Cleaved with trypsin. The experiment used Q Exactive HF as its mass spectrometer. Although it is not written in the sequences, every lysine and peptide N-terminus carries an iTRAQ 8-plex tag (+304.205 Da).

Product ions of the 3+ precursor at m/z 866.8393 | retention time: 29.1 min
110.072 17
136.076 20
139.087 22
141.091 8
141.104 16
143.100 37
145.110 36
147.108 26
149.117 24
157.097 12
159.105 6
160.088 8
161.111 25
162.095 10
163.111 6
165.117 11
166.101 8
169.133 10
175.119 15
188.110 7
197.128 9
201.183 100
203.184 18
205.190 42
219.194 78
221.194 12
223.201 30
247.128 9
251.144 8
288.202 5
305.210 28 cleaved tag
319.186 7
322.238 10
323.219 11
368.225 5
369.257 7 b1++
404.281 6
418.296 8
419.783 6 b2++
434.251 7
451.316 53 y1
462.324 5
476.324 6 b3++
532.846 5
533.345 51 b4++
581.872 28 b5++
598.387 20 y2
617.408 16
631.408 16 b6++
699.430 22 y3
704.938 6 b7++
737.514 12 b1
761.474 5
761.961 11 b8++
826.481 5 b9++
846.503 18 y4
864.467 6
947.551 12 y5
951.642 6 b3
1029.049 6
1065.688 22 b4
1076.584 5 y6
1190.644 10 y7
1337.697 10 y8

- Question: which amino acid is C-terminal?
  It is lysine (K).

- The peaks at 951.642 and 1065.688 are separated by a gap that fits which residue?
  Measured gap 114.046 versus residue mass 114.043: a match to asparagine (N).

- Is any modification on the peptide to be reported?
  No reportable modification.

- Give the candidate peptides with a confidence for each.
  {"KTLNPVFNETFTFK": 0.99}

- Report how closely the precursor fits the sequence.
  Theoretical m/z 866.8401; mass error -0.9 ppm.

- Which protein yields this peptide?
  Synaptotagmin IIa (A0A3Q1GQI1), residues 207 to 220; number of other genes with the same peptide: 1.

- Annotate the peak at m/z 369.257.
  At m/z 369.257: b1++, corresponding to the first residue (K), charge 2+.